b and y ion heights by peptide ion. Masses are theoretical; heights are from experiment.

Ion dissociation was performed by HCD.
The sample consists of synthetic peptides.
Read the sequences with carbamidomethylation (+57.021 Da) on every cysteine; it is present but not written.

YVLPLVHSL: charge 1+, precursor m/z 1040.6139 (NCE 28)
[263.1390, 6.8] <b2>
[356.1928, 72.1] <y3>
[376.2231, 5.4] <b3>
[455.2613, 19.1] <y4>
[473.2758, 13.0] <b4>
[586.3599, 14.8] <b5>
[665.3981, 100.0] <y6>
[685.4283, 27.7] <b6>
[778.4822, 24.9] <y7>
[822.4872, 44.0] <b7>
[909.5193, 22.2] <b8>

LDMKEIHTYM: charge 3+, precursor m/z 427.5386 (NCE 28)
[150.0583, 100.0] <y1>
[229.1183, 54.3] <b2>
[309.1518, 1.1] <b5(2+)>
[313.1216, 32.5] <y2>
[360.1588, 2.8] <b3>
[414.1693, 2.5] <y3>
[434.2233, 64.4] <b7(2+)>
[461.2286, 17.3] <y7(2+)>
[484.7471, 60.2] <b8(2+)>
[488.2537, 3.7] <b4>
[526.7488, 19.1] <y8(2+)>
[551.2283, 16.9] <y4>
[566.2788, 10.8] <b9(2+)>
[584.2623, 28.5] <y9(2+)>
[617.2963, 22.4] <b5>
[664.3123, 5.7] <y5>
[730.3804, 11.4] <b6>
[793.3549, 14.2] <y6>
[867.4393, 9.6] <b7>
[921.4499, 12.7] <y7>
[968.4870, 5.7] <b8>

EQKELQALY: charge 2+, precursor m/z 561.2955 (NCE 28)
[182.0812, 100.0] <y1>
[258.1085, 8.6] <b2>
[295.1652, 53.7] <y2>
[314.6687, 0.8] <b5(2+)>
[366.2024, 6.1] <y3>
[378.6980, 6.9] <b6(2+)>
[386.2034, 2.0] <b3>
[414.2165, 33.7] <b7(2+)>
[470.7585, 8.3] <b8(2+)>
[494.2609, 4.7] <y4>
[496.7742, 0.7] <y8(2+)>
[515.2460, 4.7] <b4>
[607.3450, 0.6] <y5>
[628.3301, 7.8] <b5>
[756.3887, 13.0] <b6>
[827.4258, 65.3] <b7>
[864.4825, 17.9] <y7>
[940.5098, 19.6] <b8>